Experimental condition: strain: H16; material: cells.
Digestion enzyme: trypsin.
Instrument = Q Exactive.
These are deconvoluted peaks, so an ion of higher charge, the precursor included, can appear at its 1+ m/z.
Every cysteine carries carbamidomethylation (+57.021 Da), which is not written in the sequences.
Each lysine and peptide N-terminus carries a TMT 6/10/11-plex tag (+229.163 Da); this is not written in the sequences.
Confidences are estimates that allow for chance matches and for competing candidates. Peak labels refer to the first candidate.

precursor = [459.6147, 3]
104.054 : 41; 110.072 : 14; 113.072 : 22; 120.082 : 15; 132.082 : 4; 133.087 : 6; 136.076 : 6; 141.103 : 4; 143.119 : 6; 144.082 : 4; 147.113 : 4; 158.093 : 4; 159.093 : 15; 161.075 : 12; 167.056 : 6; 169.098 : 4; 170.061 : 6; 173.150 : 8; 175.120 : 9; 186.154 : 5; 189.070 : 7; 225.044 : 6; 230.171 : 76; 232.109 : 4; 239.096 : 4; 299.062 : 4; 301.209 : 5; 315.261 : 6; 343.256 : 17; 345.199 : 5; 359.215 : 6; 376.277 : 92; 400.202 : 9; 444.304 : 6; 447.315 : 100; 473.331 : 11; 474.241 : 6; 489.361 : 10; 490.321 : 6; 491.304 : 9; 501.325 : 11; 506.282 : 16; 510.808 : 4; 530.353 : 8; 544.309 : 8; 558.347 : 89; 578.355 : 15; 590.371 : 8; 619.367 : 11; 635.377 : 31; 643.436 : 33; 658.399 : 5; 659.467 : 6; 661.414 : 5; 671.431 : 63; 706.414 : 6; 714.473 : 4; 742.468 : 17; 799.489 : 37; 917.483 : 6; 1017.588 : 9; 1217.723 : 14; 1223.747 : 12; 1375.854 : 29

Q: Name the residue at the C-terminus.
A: Lysine, i.e. K.

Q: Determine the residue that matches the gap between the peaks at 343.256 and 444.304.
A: A residue mass of 101.048, that of threonine (T), matches the observed gap of 101.048.

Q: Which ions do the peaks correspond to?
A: 376.277 = y1, 447.315 = y2, 578.355 = y3, 635.377 = y4, 706.414 = y5, 343.256 = b1, 444.304 = b2, 501.325 = b3, 558.347 = b4, 671.431 = b5, 742.468 = b6, 799.489 = b7, 345.199 = y5-NH3^2+, 315.261 = a1, 473.331 = a3, 530.353 = a4, 643.436 = a5, 714.473 = a6, 161.075 = GM-CO internal, 189.070 = GM internal, 104.054 = immonium M, 230.171 = whole tag

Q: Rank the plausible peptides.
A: LTGGLAGMAK, 0.99

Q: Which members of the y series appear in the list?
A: y1, y2, y3, y4 and y5.